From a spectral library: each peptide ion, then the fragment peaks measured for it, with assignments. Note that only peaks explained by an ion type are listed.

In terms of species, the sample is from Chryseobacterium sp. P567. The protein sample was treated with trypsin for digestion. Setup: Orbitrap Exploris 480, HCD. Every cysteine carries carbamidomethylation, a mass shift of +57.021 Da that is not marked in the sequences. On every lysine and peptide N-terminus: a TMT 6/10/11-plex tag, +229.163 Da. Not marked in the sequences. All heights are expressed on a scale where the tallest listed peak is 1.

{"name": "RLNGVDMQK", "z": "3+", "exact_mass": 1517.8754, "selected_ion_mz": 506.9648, "ms2": [[193.639, 0.048, "b1(2+)"], [230.170, 0.361, "intact tag"], [244.158, 0.030, "y2-17(2+)"], [307.203, 0.040, "b3(2+)"], [327.201, 0.029, "b4-17(2+)"], [335.713, 0.112, "b4(2+)"], [376.275, 0.378, "y1"], [385.246, 0.059, "b5(2+)"], [386.270, 0.026, "b1"], [433.755, 0.028, "b6-18(2+)"], [434.247, 0.030, "b6-17(2+)"], [442.761, 1.000, "b6(2+)"], [482.329, 0.039, "b2-17"], [487.307, 0.096, "y2-17"], [500.964, 0.048, "precursor-18(3+)"], [501.292, 0.123, "precursor-17(3+)"], [504.334, 0.272, "y2"], [558.312, 0.033, "y8-18(2+)"], [572.310, 0.057, "b8(2+)"], [596.371, 0.056, "b3-17"], [635.374, 0.422, "y3"], [653.393, 0.230, "b4-17"], [670.419, 0.031, "b4"], [733.375, 0.032, "y4-17"], [741.493, 0.044, "a5"], [750.401, 0.232, "y4"], [752.459, 0.046, "b5-17"], [769.487, 0.032, "b5"], [849.470, 0.027, "y5"], [867.486, 0.131, "b6-17"], [884.513, 0.154, "b6"], [1015.557, 0.034, "b7"], [1115.620, 0.030, "a8"], [1143.615, 0.036, "b8"]]}
Est. probability: 0.99

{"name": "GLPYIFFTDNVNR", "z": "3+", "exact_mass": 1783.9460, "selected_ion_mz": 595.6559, "ms2": [[112.087, 0.012, "imm(R-17)"], [120.081, 1.000, "imm(F)"], [136.076, 0.029, "imm(Y)"], [158.092, 0.019, "y1-17"], [175.119, 0.097, "y1"], [186.123, 0.011, "internal NV-28"], [214.119, 0.014, "internal NV"], [217.082, 0.016, "internal TD"], [221.128, 0.026, "internal FT-28"], [230.077, 0.019, "internal DN"], [230.170, 0.018, "intact tag"], [249.123, 0.020, "internal FT"], [267.149, 0.066, "internal FF-28"], [272.135, 0.051, "y2-17"], [287.192, 0.046, "b1"], [289.162, 0.038, "y2"], [295.144, 0.023, "internal FF"], [331.125, 0.028, "internal TDN"], [371.203, 0.011, "y3-17"], [372.281, 0.080, "a2"], [388.230, 0.029, "y3"], [400.276, 0.446, "b2"], [424.206, 0.011, "y7-18(2+)"], [478.193, 0.011, "internal FTDN"], [485.246, 0.035, "y4-17"], [497.328, 0.066, "b3"], [502.273, 0.225, "y4"], [600.275, 0.018, "y5-17"], [617.300, 0.149, "y5"], [632.396, 0.226, "a4"], [660.391, 0.791, "b4"], [701.321, 0.022, "y6-17"], [718.347, 0.322, "y6"], [745.480, 0.140, "a5"], [773.475, 0.339, "b5"], [847.404, 0.031, "y7-18"], [848.393, 0.026, "y7-17"], [865.414, 0.282, "y7"], [892.547, 0.019, "a6"], [920.543, 0.086, "b6"], [994.472, 0.028, "y8-18"], [995.455, 0.017, "y8-17"], [1012.483, 0.180, "y8"], [1125.569, 0.018, "y9"]]}
Est. probability: 0.99

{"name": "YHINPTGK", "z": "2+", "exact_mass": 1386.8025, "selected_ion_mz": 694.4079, "ms2": [[110.071, 0.110, "imm(H)"], [223.155, 0.082, "internal HI-28"], [230.170, 0.623, "intact tag"], [251.150, 0.084, "internal HI"], [365.195, 0.032, "internal HIN"], [365.239, 0.204, "a1"], [376.276, 0.141, "y1"], [393.234, 0.497, "b1"], [433.297, 0.185, "y2"], [498.295, 0.128, "y7(2+)"], [502.297, 0.228, "a2"], [530.292, 0.806, "b2"], [534.345, 0.090, "y3"], [613.387, 0.045, "y4-18"], [615.383, 0.124, "a3"], [631.397, 1.000, "y4"], [643.376, 0.362, "b3"], [685.403, 0.059, "precursor-18(2+)"], [685.897, 0.111, "precursor-17(2+)"], [728.415, 0.087, "y5-17"], [745.440, 0.813, "y5"], [757.419, 0.477, "b4"], [854.469, 0.031, "b5"], [858.523, 0.336, "y6"], [937.507, 0.020, "b6-18"], [955.517, 0.022, "b6"], [995.583, 0.270, "y7"], [1012.538, 0.022, "b7"]]}
Est. probability: 0.99

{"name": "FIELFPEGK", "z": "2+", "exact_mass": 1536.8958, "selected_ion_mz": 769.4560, "ms2": [[120.081, 0.351, "imm(F)"], [230.170, 1.000, "intact tag"], [349.243, 0.124, "a1"], [376.275, 0.273, "y1"], [377.238, 0.283, "b1"], [433.297, 0.583, "y2"], [490.322, 0.163, "b2"], [619.364, 0.489, "b3"], [659.392, 0.702, "y4"], [732.449, 0.385, "b4"], [806.458, 0.270, "y5"], [851.521, 0.073, "a5"], [879.516, 0.297, "b5"], [919.543, 0.123, "y6"], [1048.587, 0.141, "y7"], [1161.671, 0.103, "y8"]]}
Est. probability: 0.99